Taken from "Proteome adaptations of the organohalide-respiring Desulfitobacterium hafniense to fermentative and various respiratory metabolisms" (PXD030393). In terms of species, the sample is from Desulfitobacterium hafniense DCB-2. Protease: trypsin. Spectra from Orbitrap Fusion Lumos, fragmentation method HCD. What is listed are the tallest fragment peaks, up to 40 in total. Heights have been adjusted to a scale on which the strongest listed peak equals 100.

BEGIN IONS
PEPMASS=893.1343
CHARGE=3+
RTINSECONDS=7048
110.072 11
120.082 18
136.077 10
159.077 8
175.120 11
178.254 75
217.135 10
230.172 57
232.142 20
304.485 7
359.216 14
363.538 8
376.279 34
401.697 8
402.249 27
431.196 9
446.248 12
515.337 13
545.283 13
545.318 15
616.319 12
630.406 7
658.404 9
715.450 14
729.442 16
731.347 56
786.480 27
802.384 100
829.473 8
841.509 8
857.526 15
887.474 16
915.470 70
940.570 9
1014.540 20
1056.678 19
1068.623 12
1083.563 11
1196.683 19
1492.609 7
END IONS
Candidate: (+229.16)-EGEADALVSAGSTGAQM(+15.99)AASLLGLGR
How sure: confident
Molecular formula: C108[13C]4H190N31[15N]O41S | Monoisotopic mass: 2676.3591 Da | Intensity explained: 62% | Bonds covered: 13 of 25 | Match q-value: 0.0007 | Protein: Phosphate acyltransferase (plsX, B8FRS7) | Position in protein: 90-115 | Neutral mass: 2676.381 Da
Fragment assignments:
y1: 175.120
y2: 232.142
y4: 402.249
y5: 515.337
y7: 715.450
y9: 857.526
b1: 359.216
b3: 545.283
b4: 616.319
b5: 731.347
b6: 802.384
b7: 915.470
b8: 1014.540
y10-CH4SO: 940.570
y11-CH4SO: 1068.623
y13-CH4SO: 1196.683
b9-H2O: 1083.563
a7: 887.474
int SA: 159.077
tag ion: 230.172